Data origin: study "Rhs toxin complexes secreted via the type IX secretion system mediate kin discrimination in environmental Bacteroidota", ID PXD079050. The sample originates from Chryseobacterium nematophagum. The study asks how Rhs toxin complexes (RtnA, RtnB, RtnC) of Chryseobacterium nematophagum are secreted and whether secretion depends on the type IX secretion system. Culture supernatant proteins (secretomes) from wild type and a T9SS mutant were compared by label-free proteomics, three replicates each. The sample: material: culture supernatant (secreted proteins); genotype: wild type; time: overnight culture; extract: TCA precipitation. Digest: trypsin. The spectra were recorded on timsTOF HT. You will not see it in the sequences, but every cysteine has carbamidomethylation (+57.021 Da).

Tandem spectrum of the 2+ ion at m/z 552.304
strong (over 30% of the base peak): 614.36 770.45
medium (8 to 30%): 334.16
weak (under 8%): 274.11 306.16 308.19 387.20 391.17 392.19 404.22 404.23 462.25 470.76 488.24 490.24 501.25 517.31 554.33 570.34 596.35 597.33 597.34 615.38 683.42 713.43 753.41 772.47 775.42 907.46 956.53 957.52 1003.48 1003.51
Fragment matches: 306.16 -> a2+, 334.16 -> b2+, 387.20 -> y3-NH3+, 391.17 -> b3+, 404.23 -> y3+, 462.25 -> a4+, 490.24 -> b4+, 517.31 -> y4+, 596.35 -> y5-H2O+, 597.34 -> y5-NH3+, 614.36 -> y5+, 713.43 -> y6+, 770.45 -> y7+, 956.53 -> y8+
Leading candidate: FWGVPITQR
Probability correct: 0.99
Alternative assignments: none in contention
Mods: none
Molecular formula: C53H78N14O12
Explained intensity: 84%
Bond coverage: 6 of 8
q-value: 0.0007
Specificity: one end was not made by the enzyme